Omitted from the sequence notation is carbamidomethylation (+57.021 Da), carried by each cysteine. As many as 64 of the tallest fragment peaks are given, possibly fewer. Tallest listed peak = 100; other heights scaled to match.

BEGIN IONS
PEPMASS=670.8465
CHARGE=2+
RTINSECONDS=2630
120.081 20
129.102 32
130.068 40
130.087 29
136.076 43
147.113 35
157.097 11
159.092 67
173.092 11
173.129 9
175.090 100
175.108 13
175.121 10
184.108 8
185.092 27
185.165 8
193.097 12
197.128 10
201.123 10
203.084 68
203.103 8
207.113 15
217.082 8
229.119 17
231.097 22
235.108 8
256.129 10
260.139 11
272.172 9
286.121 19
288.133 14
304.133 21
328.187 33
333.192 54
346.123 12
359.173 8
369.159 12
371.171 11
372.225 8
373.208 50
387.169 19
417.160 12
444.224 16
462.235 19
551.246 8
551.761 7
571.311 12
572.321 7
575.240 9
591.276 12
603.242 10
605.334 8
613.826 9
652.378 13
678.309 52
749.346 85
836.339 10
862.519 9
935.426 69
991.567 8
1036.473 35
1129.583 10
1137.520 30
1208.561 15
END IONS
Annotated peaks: {"y_1": 147.113, "y_1-H2O": 129.102, "y_1-NH3": 130.087, "imm. F": 120.081, "y_8-NH3++": 444.224, "y_11": 1129.583, "y_12++": 613.826, "a_2": 184.108, "y_6-NH3++": 359.173, "y_5": 605.334}
Best candidate: NPPAGLGEPVFDK (0.90)
Formula: C61H93N15O19; Bonds covered: 4 of 12; Measured neutral mass: 1339.678 Da; Order not fixed by the main ion series: P3-E8, P9-D12

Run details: Sample conditions: organism: Metallosphaera javensis; material: whole cells; treatment: none (host monoculture). The proteins underwent trypsin digestion. Instrument and fragmentation method: Orbitrap Exploris 480, HCD.